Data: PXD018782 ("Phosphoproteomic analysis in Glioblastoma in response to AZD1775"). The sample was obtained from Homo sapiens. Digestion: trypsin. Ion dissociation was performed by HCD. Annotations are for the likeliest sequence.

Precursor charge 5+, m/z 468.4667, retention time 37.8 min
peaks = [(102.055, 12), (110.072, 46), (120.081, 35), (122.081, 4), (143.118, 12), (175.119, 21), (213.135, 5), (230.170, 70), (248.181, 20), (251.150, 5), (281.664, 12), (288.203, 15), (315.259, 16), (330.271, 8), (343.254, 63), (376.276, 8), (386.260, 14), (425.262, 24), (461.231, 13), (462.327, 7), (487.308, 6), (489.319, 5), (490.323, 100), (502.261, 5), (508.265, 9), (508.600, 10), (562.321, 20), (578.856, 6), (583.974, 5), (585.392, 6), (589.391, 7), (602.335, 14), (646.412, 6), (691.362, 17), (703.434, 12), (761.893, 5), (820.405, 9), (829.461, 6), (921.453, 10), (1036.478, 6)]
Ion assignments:
y1 +R	175.119
y2 +L	288.203
y3 +H	425.262
y3(2+)	213.135
y4 +H	562.321
y4(2+)	281.664
y5 +E	691.362
y6 +E	820.405
y7 +T	921.453
y7(2+)	461.231
y8 +D	1036.478
y10(2+) +K[TMT6plex]E	761.893
y10(3+)	508.265
y13(3+) +GGI	583.974
b1 +[TMT6plex]-I	343.254
b2 +F	490.323
b3 +V	589.391
b4 +G	646.412
b5 +G	703.434
a1	315.259
a2	462.327
int HL	251.150
int K[TMT6plex]E	487.308
int GGIK[TMT6plex]	585.392
int K[TMT6plex]ED	602.335
E immonium	102.055
H immonium	110.072
F immonium	120.081
intact tag	230.170
y10(3+) M+1	508.600
Possible identities: {"[TMT6plex]-IFVGGIK[TMT6plex]EDTEEHHLR": 0.50, "[TMT6plex]-LFVGGIK[TMT6plex]EDTEEHHLR": 0.50}
The sequence fits with Ile and with Leu.
Precursor neutral mass: 2337.297 Da